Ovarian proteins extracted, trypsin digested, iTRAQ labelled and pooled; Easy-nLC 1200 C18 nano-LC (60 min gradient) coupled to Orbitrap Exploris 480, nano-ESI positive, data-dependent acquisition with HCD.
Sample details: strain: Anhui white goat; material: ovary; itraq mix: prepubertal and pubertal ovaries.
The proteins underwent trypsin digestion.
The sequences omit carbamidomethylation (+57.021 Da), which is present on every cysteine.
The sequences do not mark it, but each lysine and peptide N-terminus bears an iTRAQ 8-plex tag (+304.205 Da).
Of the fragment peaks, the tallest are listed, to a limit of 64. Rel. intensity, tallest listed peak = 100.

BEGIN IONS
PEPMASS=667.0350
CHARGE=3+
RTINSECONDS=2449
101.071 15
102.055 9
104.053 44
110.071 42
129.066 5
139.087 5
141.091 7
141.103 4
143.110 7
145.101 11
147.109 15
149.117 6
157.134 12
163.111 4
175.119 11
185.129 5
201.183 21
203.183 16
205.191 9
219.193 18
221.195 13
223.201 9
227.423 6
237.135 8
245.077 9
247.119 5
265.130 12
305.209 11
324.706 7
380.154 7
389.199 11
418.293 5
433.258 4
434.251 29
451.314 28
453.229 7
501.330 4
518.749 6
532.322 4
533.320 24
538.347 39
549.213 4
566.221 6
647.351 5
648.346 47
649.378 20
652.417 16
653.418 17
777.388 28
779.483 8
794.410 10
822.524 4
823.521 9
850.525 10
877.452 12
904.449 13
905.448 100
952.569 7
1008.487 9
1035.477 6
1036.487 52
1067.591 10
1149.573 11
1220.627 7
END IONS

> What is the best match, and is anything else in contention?
EVDEQMLAIQSK, 99%

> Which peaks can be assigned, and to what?
b5: 905.45
b6: 1036.49
b3: 648.35
M immonium: 104.05
y2: 538.35
b1: 434.25
b4: 777.39
y1: 451.31
b2: 533.32
y3-NH3: 649.38
Q immonium: 101.07
int LA-CO: 157.13
a5: 877.45
whole tag: 305.21
b7: 1149.57
y5: 850.53
int DE: 245.08
a6: 1008.49
E immonium: 102.06
y4: 779.48
int LA: 185.13

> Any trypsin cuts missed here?
Missed cleavages: none.

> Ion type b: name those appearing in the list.
b1, b2, b3, b4, b5, b6 and b7.